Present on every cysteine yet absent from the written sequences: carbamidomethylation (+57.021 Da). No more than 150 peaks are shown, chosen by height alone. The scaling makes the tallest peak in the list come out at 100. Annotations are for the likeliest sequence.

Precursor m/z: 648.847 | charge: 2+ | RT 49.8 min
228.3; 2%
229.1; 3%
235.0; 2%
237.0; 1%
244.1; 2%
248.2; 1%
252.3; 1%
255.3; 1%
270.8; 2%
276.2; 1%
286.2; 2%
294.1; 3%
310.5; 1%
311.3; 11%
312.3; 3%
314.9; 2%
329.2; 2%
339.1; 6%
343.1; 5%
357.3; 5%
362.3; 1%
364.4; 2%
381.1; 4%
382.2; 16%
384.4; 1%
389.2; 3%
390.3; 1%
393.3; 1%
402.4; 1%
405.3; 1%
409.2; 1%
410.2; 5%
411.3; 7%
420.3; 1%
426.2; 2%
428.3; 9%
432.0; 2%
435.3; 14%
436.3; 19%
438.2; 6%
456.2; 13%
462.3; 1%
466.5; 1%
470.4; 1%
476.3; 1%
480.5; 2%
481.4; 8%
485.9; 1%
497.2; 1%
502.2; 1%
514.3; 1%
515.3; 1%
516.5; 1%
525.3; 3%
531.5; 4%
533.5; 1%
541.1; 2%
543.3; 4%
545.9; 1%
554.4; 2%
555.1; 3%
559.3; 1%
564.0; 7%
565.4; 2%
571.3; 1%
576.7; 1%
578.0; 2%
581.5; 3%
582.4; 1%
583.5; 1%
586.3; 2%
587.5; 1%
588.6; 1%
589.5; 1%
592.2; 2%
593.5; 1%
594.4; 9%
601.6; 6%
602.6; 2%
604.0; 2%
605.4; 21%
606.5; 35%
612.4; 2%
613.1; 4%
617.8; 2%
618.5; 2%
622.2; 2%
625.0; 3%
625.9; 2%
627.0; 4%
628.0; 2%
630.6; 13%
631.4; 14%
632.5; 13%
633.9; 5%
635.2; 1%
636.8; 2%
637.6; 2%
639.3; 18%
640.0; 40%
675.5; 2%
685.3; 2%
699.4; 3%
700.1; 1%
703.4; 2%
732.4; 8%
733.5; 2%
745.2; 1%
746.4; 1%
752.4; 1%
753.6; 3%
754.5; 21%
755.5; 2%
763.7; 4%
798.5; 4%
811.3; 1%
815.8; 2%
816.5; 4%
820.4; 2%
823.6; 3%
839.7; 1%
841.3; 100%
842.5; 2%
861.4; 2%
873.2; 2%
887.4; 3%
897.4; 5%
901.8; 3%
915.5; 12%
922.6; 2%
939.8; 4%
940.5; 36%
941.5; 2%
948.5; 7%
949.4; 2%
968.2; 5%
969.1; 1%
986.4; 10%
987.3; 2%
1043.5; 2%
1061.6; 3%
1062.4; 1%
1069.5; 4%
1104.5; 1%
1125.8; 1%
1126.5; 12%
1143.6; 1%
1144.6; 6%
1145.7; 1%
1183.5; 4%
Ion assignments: 311.3 (y3 +GTK[Label:13C(6)]); 382.2 (y4 +A); 481.4 (y5 +V); 594.4 (y6 +L); 754.5 (y7 +C); 841.3 (y8 +S); 940.5 (y9 +V); 1069.5 (y10 +E); 1126.5 (y11 +G); 1183.5 (y12 +G); 357.3 (b4); 456.2 (b5 +V); 543.3 (b6 +S); 816.5 (b8 +CL); 915.5 (b9 +V); 986.4 (b10 +A); 1144.6 (b12 +GT); 922.6 (y9-H2O); 438.2 (b5-H2O); 525.3 (b6-H2O); 897.4 (b9-H2O); 428.3 (a5); 640.0 (p-H2O++); 755.5 (y7 M+1); 842.5 (y8 M+1); 941.5 (y9 M+1); 987.3 (b10 M+1); 1145.7 (b12 M+1)
Match: LGGEVSCLVAGTK[Label:13C(6)]
Estimated probability: 99%
Mods: a heavy SILAC label on K13
Theoretical neutral mass: 1295.6851 Da
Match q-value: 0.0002
Source protein: Electron transfer flavoprotein subunit alpha, mitochondrial (Etfa, Q99LC5)
Position in protein: 47-59
Organism: Mus musculus
Stretches of unproven order: G11-T12

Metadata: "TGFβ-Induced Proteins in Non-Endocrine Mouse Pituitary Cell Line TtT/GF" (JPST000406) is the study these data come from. Organism: Mus musculus. Recorded for this sample: strain: TtT/GF; material: cultured cells; silac mix: vehicle (light) and TGFβ (heavy); fraction: fraction 12. Protease for the digest: trypsin. Spectrometer: LTQ Orbitrap. Expect fragment mass errors of up to 0.5 m/z.